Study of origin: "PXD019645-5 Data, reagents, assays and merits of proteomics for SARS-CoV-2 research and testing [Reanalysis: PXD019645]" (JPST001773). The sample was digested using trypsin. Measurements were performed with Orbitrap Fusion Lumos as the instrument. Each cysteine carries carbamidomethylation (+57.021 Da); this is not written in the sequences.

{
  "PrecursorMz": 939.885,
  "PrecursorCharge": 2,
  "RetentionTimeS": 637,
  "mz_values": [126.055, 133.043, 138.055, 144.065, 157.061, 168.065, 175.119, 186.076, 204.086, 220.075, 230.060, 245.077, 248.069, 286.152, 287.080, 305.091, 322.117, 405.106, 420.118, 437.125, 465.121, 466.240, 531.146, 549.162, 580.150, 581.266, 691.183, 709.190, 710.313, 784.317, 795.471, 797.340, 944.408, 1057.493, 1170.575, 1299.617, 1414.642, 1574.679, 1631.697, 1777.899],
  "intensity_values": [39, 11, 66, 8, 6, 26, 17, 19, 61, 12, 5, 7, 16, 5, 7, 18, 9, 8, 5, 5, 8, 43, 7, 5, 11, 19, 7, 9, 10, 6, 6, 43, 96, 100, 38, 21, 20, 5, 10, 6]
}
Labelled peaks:
ion	m/z
y1	175.119
y3	466.240
y4	581.266
y5	710.313
y6	797.340
y7	944.408
y8	1057.493
y9	1170.575
y10	1299.617
y11	1414.642
y12	1574.679
y13	1631.697
b2	248.069
b3	305.091
b4	465.121
b5	580.150
b6	709.190
y2-NH3	286.152
b2-H2O	230.060
b3-H2O	287.080
b6-H2O	691.183
a1	133.043
a2	220.075
a4	437.125
int DE	245.077
int CDE	405.106
int SGCD	420.118
Best candidate: CSGCDEIIFSEDYQR (prob. 0.99)
PTMs: only the fixed ones | Calculated mass: 1877.7560 Da | Intensity explained: 68% | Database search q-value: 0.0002 | Observed mass: 1877.755 Da | Stretches of unproven order: C1-S2, Y13-Q14